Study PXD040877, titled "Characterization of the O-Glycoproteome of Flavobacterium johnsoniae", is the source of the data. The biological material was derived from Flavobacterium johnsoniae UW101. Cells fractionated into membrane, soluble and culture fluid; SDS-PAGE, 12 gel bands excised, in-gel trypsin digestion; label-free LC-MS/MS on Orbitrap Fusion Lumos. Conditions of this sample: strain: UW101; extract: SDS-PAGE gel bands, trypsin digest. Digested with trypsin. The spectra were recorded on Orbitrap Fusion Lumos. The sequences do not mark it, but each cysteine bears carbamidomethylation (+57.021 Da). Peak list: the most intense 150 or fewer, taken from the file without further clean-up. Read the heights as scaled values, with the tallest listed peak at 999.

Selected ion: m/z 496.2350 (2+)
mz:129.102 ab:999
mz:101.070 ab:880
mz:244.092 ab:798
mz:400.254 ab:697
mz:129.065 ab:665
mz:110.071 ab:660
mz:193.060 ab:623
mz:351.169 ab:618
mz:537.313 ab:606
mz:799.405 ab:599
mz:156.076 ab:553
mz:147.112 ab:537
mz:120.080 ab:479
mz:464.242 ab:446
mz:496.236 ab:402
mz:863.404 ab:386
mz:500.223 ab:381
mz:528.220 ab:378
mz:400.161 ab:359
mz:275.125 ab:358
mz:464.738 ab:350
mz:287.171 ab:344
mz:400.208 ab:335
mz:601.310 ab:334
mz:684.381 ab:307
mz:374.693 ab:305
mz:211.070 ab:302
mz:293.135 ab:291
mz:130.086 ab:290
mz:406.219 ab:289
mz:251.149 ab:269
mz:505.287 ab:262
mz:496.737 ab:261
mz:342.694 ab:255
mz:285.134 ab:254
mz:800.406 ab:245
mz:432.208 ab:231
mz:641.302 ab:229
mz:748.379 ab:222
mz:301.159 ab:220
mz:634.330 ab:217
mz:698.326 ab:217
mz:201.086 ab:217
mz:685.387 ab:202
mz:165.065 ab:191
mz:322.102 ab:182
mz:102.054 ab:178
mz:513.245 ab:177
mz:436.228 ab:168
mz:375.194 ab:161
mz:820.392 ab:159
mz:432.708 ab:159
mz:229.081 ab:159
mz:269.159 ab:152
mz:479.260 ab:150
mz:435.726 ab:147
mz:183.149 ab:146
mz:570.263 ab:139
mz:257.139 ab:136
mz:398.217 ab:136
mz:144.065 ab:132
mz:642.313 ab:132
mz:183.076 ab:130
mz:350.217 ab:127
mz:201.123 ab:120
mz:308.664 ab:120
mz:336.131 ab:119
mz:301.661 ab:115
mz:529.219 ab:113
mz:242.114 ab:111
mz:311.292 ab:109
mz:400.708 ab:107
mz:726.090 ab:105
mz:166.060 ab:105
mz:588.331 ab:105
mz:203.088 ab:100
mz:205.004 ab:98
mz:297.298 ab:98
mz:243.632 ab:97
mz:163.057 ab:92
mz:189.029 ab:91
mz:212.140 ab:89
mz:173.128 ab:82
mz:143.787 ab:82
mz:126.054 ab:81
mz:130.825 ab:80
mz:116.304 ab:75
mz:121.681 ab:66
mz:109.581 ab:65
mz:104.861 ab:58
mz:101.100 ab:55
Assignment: GADFHLGM(ox)K
Certainty: 0.99
Mods: oxidation on M8
Chemical formula: C43H66N12O13S
Calculated mass: 990.4593 Da
Precursor error: -3.9 ppm
Share of listed intensity explained: 62%
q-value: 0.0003
Protein: OmpA/MotB domain protein (Fjoh_2321, A5FHI0)
Position in protein: 440-448
Measured neutral mass: 990.455 Da
Ions assigned:
mz,ion
101.070,a2
110.071,immonium H
120.080,immonium F
129.065,b2
129.102,y1-18
130.086,y1-17
147.112,y1
244.092,b3
269.159,y5-64^2
287.171,y3-64
301.159,y5^2
301.661,y5^2 iso1
342.694,y6-64^2
351.169,y3
374.693,y6^2
375.194,y6^2 iso1
398.217,int(FHL)
400.161,int(DFH)
400.208,y7-64^2
400.254,y4-64
400.708,y7-64^2 iso1
432.208,y7^2
432.708,y7^2 iso1
496.236,parent^2
496.737,parent^2 iso1
500.223,a5
513.245,int(DFHL)
528.220,b5
529.219,b5 iso1
537.313,y5-64
601.310,y5
641.302,b6
684.381,y6-64
685.387,y6-64 iso1
698.326,b7
748.379,y6
799.405,y7-64
800.406,y7-64 iso1
863.404,y7